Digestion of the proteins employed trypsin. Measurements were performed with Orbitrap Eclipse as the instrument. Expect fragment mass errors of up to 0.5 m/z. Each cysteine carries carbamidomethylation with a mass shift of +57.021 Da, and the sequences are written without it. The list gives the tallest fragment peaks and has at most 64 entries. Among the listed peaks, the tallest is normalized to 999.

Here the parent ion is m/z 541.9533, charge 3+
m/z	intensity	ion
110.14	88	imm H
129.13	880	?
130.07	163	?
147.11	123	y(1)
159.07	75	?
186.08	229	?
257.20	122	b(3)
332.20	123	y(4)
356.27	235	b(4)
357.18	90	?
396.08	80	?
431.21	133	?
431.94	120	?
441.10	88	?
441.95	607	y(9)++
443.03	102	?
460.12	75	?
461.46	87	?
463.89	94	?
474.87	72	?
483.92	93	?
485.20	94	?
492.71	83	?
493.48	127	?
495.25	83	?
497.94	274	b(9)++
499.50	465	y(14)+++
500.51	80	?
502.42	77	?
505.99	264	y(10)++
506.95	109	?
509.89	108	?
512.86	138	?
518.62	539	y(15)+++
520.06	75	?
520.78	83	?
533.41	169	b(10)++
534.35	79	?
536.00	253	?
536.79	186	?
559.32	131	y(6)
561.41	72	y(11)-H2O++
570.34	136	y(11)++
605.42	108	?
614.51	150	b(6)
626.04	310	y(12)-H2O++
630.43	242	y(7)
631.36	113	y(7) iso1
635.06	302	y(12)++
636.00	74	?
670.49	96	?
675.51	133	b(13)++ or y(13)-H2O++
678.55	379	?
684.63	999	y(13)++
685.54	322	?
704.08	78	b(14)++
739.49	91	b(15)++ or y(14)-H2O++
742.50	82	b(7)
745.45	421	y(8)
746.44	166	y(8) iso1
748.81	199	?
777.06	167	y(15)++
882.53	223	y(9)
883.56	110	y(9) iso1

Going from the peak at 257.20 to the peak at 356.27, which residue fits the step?
The difference is 99.07, which corresponds to valine (V), residue mass 99.07.

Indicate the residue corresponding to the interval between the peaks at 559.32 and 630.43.
That is a gap of 71.11, so it matches alanine (A) (residue mass 71.04).

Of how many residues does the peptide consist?
Residue count: 16.

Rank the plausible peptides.
AGKVEEKHDAVQGGAK (firm, 99%)